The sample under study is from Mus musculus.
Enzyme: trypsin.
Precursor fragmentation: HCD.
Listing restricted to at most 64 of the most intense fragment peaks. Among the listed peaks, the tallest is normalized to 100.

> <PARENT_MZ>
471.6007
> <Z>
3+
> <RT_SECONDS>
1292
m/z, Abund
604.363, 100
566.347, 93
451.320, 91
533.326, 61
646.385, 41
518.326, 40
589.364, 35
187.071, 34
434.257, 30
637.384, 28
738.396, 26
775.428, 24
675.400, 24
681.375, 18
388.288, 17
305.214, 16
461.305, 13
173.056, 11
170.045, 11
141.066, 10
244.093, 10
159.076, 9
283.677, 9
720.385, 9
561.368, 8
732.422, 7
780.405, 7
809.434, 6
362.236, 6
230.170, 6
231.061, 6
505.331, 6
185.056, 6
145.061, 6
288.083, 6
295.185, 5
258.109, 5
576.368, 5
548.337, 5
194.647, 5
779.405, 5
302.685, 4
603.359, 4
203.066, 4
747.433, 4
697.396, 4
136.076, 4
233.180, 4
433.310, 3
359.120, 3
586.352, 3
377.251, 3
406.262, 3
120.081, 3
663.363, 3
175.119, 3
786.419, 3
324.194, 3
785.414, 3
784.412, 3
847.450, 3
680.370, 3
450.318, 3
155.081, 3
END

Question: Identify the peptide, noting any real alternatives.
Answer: (tmtpro)-IGEAGDDK(tmtpro)
Conf.: firm, 99%

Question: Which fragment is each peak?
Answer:
  451.320 y1
  566.347 y2
  283.677 y2++
  681.375 y3
  738.396 y4
  809.434 y5
  604.363 b3
  675.400 b4
  732.422 b5
  847.450 b6
  433.310 y1-H2O
  548.337 y2-H2O
  663.363 y3-H2O
  720.385 y4-H2O
  586.352 b3-H2O
  576.368 a3
  145.061 internal-GD-CO
  159.076 internal-GE-CO
  173.056 internal-GD
  187.071 internal-GE
  203.066 internal-DD-CO
  231.061 internal-DD
  244.093 internal-AGD
  258.109 internal-GEA
  288.083 internal-GDD
  359.120 internal-AGDD
  305.214 cleaved tag

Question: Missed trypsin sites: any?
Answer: Missed cleavages: none.

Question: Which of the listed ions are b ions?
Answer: b3, b4, b5 and b6.